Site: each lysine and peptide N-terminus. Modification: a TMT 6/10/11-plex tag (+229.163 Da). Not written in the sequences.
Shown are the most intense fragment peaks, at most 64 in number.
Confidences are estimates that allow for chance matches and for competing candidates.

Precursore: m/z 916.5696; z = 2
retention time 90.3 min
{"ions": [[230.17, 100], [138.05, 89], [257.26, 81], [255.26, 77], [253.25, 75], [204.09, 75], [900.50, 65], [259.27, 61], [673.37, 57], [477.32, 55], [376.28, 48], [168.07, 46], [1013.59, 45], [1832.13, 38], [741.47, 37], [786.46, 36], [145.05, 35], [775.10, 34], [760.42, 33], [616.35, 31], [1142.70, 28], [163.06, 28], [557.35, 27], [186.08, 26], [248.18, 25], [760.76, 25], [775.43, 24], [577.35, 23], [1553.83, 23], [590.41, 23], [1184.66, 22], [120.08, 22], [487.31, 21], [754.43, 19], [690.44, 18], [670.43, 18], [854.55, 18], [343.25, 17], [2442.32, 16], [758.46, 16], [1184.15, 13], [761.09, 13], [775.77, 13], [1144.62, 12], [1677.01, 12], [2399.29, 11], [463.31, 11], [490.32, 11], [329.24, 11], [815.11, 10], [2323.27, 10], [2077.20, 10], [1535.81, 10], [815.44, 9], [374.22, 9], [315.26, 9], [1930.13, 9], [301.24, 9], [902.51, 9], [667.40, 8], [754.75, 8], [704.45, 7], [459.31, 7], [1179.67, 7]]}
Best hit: LFSLPDLNLITK
Estimated confidence: 0.99
Modifications: only the fixed ones; Elemental formula: C81[13C]8H148N16[15N]2O22; Calculated monoisotopic mass: 1831.1225 Da; Error: +1.2 ppm; Intensity explained: 22%; Bonds covered: 7 of 11; Source protein: DNA damage-binding protein 1 (KIW84_071575, A0A9D4VKK3); Organism: Pisum sativum; Precursor neutral mass: 1831.125 Da
Peaks accounted for:
imm(F): 120.08
tag ion: 230.17
a1: 315.26
b1: 343.25
y1: 376.28
y2-H2O: 459.31
y2: 477.32
b2: 490.32
b3: 577.35
y3: 590.41
b4: 690.44
y8: 1142.70
parent: 1832.13

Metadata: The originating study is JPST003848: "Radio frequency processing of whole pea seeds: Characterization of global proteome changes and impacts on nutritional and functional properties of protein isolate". Organism of origin: Lathyrus oleraceus subsp. oleraceus. The sample: material: seed protein isolate. Protease: trypsin. Data acquired on Q Exactive.